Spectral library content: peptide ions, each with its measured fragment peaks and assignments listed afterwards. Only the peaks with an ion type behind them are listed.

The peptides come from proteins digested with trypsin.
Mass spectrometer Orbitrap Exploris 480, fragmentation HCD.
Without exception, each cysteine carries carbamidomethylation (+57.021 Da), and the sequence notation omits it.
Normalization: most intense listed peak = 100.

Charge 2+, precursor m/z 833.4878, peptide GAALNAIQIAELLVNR
101.0709(3)(a2)  129.0656(7)(b2)  157.1328(3)(int. AL-CO)
175.1185(8)(y1)  185.1280(3)(int. AL)  186.0867(5)(int. NA)
200.1023(46)(b3)  228.1341(5)(int. LN)  242.1482(4)(int. IQ)
285.1913(13)(a4)  289.1609(15)(y2)  299.1704(16)(int. ALN)
313.1868(13)(b4)  370.2076(7)(int. AALN)  388.2290(17)(y3)
410.2013(23)(b5-NH3)  427.2279(8)(b5)  470.2698(4)(a6)
481.2390(33)(b6-NH3)  498.2643(22)(b6)  501.3131(16)(y4)
594.3230(15)(b7-NH3)  611.3504(10)(b7)  614.3978(14)(y5)
722.3821(6)(b8-NH3)  739.4121(8)(b8)  743.4411(18)(y6)
814.4767(59)(y7)  835.4703(4)(b9-NH3)  852.4937(6)(b9)
927.5608(44)(y8)  1037.6136(6)(y9-H2O)  1038.5988(13)(y9-NH3)
1055.6179(100)(y9)  1168.7020(57)(y10)  1239.7372(36)(y11)
1353.7830(41)(y12)
Estimated confidence: confident